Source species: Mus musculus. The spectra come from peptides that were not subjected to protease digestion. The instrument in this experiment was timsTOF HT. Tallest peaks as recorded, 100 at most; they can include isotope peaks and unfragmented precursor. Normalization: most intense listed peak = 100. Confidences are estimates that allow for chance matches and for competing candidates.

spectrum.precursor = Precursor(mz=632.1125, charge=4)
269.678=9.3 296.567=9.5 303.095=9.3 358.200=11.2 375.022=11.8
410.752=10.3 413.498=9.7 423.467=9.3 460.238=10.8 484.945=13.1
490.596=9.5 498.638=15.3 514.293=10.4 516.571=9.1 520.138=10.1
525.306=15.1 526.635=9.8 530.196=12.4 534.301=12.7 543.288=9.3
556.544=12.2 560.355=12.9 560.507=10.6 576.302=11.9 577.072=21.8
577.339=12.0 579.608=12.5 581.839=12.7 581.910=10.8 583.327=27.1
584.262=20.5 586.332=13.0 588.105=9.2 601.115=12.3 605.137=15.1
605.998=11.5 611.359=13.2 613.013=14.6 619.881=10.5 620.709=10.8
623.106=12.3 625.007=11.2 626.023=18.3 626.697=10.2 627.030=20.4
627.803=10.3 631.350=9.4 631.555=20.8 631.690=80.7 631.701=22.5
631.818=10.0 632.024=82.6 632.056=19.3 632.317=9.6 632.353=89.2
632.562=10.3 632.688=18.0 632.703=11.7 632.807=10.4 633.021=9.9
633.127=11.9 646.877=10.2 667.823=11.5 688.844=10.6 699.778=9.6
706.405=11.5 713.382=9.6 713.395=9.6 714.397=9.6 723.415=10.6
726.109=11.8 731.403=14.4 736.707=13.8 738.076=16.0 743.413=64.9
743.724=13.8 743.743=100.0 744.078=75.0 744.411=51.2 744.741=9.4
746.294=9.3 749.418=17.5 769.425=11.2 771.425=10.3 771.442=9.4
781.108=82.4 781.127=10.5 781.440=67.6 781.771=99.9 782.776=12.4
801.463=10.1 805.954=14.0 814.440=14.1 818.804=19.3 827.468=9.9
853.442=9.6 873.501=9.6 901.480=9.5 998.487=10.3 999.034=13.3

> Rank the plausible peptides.
ALLPRYSALEQRILSTAQRPLE - high, 99%

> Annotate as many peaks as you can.
mz,ion
358.200,y3
514.293,y4
706.405,y12(2+)
713.395,y6
723.415,b19(3+)
743.413,y19(3+)
743.743,y19(3+) M+1
744.078,y19(3+) M+2
744.411,y19(3+) M+3
781.108,y20(3+)
781.440,y20(3+) M+1
781.771,y20(3+) M+2
801.463,b7
814.440,y7
818.804,y21(3+)
827.468,y14(2+)
901.480,y8

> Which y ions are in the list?
y3, y4, y6, y7, y8, y12, y14, y19, y20 and y21.

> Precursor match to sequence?
Error +3.3 ppm vs. calculated m/z 632.1104.

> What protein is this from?
Xylulose kinase (Xylb, Q3TNA1), residues 530 to 551.

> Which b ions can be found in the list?
b7 and b19.